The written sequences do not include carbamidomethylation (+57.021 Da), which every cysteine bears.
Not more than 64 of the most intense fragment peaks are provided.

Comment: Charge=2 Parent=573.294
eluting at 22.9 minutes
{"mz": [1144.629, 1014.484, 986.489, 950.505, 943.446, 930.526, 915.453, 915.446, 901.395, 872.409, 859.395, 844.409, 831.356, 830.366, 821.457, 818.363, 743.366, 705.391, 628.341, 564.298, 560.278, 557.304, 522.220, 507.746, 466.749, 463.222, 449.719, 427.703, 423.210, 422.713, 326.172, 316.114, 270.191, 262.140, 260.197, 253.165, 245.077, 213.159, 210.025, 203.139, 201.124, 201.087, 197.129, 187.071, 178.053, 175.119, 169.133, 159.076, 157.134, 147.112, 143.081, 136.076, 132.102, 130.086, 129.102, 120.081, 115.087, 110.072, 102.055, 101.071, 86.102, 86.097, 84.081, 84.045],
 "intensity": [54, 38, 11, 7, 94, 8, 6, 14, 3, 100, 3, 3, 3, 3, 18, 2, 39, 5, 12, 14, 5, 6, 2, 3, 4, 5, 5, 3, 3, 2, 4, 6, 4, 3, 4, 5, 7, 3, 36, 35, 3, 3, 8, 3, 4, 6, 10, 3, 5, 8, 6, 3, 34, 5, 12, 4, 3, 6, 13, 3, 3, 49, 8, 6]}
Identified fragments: 132.102 = y1 +L | 203.139 = y2 +A | 270.191 = b2 +IR | 557.304 = b5 +TGE | 628.341 = b6 +A | 743.366 = b7 +D | 872.409 = b8 +E | 943.446 = b9 +A | 1014.484 = b10 +A | 507.746 = b10²⁺ | 253.165 = b2-NH3 | 427.703 = b8-H2O²⁺ | 463.222 = b9-H2O²⁺ | 844.409 = a8 | 915.453 = a9 | 986.489 = a10 | 115.087 = int. AA-CO | 143.081 = int. AA | 159.076 = int. TG | 187.071 = int. GE | 201.087 = int. EA | 245.077 = int. DE | 316.114 = int. EAD | 84.045 = E-H2O immonium | 86.097 = L/I immonium | 102.055 = E immonium
Best candidate: IRTGEADEAAL
Estimated probability: 0.99
PTMs: none
Formula: C47H80N14O19
Calculated monoisotopic mass: 1144.5724 Da
Explained intensity: 63%
Observed mass: 1144.573 Da
Residues the ladder does not order: I1-R2, T3-E5

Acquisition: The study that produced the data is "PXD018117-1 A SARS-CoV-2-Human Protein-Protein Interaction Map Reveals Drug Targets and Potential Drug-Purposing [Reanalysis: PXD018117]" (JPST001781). enzyme=trypsin. Instrument used: Q Exactive Plus.